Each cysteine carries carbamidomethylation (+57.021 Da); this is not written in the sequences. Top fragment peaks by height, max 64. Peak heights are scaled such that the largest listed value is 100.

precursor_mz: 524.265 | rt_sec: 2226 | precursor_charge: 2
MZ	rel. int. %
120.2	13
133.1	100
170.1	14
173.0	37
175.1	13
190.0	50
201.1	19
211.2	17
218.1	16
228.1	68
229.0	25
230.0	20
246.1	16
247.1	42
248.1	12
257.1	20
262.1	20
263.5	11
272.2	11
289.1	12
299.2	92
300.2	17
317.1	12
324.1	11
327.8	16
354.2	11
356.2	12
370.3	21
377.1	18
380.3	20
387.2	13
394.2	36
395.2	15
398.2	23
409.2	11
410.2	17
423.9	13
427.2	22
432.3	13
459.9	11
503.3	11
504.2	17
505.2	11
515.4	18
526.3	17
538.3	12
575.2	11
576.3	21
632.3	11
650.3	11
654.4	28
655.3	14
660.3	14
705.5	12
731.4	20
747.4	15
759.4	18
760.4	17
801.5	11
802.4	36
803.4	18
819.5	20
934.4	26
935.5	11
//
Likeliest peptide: VQAVQQFGGN (firm, 99%)
Mods: none; Share of listed intensity explained: 46%; Cleavages seen: 8 of 9; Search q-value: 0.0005; Peptide ends: one end was not made by the enzyme
Fragment ions: 120.2 imm F | 133.1 y(1) | 173.0 y(2)-NH3 | 190.0 y(2) | 211.2 b(2)-NH3 | 228.1 b(2) | 247.1 y(3) | 299.2 b(3) | 370.3 a(4) | 380.3 b(4)-H2O | 394.2 y(4) | 398.2 b(4) | 515.4 prec-H2O(2+) | 526.3 b(5) | 650.3 y(6) | 654.4 b(6) | 655.3 b(6) iso1 | 801.5 b(7)

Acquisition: The peptides come from proteins digested with trypsin. Peptides were fragmented with HCD and the spectra were recorded on Orbitrap Fusion. Fragment tolerance: 0.5 m/z.